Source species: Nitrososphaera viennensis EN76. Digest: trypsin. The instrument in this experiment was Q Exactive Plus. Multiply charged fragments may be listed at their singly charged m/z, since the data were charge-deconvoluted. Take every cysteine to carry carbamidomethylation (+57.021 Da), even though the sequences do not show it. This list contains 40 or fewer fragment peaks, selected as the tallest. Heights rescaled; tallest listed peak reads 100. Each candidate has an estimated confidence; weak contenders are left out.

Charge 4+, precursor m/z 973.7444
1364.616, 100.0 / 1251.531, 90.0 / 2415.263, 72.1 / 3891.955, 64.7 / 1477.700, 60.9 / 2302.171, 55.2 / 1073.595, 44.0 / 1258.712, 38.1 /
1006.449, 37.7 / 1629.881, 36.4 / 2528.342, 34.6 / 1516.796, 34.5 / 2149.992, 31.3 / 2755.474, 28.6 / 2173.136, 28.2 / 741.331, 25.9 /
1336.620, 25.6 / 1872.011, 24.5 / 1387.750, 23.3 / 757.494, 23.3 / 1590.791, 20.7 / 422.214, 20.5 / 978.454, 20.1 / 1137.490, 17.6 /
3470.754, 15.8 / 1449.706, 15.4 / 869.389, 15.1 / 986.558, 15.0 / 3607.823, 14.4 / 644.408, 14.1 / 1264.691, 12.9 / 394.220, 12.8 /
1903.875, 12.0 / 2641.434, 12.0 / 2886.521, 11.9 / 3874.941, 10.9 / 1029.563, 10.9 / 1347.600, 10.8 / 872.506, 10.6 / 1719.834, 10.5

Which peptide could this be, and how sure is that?
GNLHGFDQHMNLLLEDSVEILEEGKSNDLGTIVVR
Confidence in the match: near certain, 99%

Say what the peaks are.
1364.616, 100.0 b12 / 1251.531, 90.0 b11 / 2415.263, 72.1 y22 / 3891.955, 64.7 parent / 1477.700, 60.9 b13 / 2302.171, 55.2 y21 / 1073.595, 44.0 y10 / 1258.712, 38.1 y12 /
1006.449, 37.7 b9 / 1629.881, 36.4 y15 / 2528.342, 34.6 y23 / 1516.796, 34.5 y14 / 2149.992, 31.3 b19 / 2755.474, 28.6 y25 / 2173.136, 28.2 y20 / 741.331, 25.9 b7 /
1336.620, 25.6 a12 / 1872.011, 24.5 y17 / 1387.750, 23.3 y13 / 757.494, 23.3 y7 / 1590.791, 20.7 b14 / 422.214, 20.5 b4 / 978.454, 20.1 a9 / 1137.490, 17.6 b10 /
3470.754, 15.8 y31 / 1449.706, 15.4 a13 / 869.389, 15.1 b8 / 986.558, 15.0 y9 / 3607.823, 14.4 y32 / 644.408, 14.1 y6 / 1264.691, 12.9 unassigned / 394.220, 12.8 a4 /
1903.875, 12.0 b17-H2O / 2641.434, 12.0 y24 / 2886.521, 11.9 y26 / 3874.941, 10.9 unassigned / 1029.563, 10.9 y19++ / 1347.600, 10.8 b12-NH3 / 872.506, 10.6 unassigned / 1719.834, 10.5 b15

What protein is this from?
Putative snRNP Sm-like protein (NVIE_008740, A0A060HNF5), residues 30 to 64.